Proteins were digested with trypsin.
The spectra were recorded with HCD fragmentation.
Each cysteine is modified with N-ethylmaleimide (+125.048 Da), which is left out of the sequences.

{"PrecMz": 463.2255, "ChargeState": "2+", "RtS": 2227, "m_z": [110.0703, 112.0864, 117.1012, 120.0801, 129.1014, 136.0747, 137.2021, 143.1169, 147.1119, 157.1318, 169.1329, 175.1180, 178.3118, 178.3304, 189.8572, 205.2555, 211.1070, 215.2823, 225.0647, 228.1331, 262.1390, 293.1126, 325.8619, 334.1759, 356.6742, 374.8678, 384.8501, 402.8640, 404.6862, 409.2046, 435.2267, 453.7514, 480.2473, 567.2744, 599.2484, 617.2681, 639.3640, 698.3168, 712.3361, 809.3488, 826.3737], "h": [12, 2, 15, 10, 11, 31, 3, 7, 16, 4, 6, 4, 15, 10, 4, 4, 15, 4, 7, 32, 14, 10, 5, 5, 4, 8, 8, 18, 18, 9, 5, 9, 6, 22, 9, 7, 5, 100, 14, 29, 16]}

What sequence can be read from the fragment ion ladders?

The precursor ion at m/z 463.2255 carries charge 2+, so its neutral mass is 924.436 Da.

y ions read from the C-terminal end; the starting point is water plus a proton (19.018):
y1 147.1119: +128.0941 = K
y2 262.1390: +115.0271 = D
y3 409.2046: +147.0656 = F
y4 480.2473: +71.0427 = A
y5 567.2744: +87.0271 = S
y6 698.3168: +131.0424 = M
y7 826.3737: +128.0569 = Q
Final y -> MH+: 99.07 = V

The peptide matched here is VQMSAFDK; its mass is calculated as 924.438 Da.

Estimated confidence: high, 99%
Assignments: 698.3168 [y6] | 228.1331 [b2] | 809.3488 [y7-NH3] | 567.2744 [y5] | 404.6862 [y7-H2O++] | 826.3737 [y7] | 147.1119 [y1] | 211.1070 [b2-NH3] | 262.1390 [y2] | 129.1014 [y1-H2O] | 120.0801 [immonium F] | 409.2046 [y3] | 480.2473 [y4]